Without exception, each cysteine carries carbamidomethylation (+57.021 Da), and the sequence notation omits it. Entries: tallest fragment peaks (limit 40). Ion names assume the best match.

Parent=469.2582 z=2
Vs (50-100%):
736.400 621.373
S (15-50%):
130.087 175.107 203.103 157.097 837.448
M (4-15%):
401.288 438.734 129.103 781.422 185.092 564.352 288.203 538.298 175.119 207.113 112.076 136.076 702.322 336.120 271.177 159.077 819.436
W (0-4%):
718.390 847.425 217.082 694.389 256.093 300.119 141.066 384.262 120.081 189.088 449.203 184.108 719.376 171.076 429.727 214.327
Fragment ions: y1+ at 175.119, y2+ at 288.203, y4+ at 538.298, y6+ at 694.389, y7+ at 781.422, b2+ at 157.097, y2-NH3+ at 271.177, a2+ at 129.103, imm(Y) at 136.076
Peptide matches:
- GVSGVSYLR, probability 0.99
PTMs: none; Formula: C41H68N12O13; Calculated mass: 936.5029 Da; Bonds covered: 5 of 8; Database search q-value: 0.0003; Protein: Zonadhesin, like precursor (zanl, A0AB13A7J3); Protein positions: 1131-1139; Observed mass: 936.502 Da; Residues whose order the peaks leave open: G1-V2, G4-V5, S6-Y7
Another precursor seems to contribute: TTDGYLLR/2 at m/z 469.75, with b2+ at 203.103, y3+ at 401.288, y4+ at 564.352, y5+ at 621.373, y6+ at 736.400, y7+ at 837.448

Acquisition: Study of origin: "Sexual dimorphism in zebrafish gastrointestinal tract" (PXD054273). Sample source (organism): Danio rerio. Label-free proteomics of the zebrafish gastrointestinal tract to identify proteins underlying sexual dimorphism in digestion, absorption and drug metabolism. Recorded for this sample: material: gastrointestinal tract. Proteins were proteolysed with trypsin. Instrument = Q Exactive HF; fragmentation = HCD.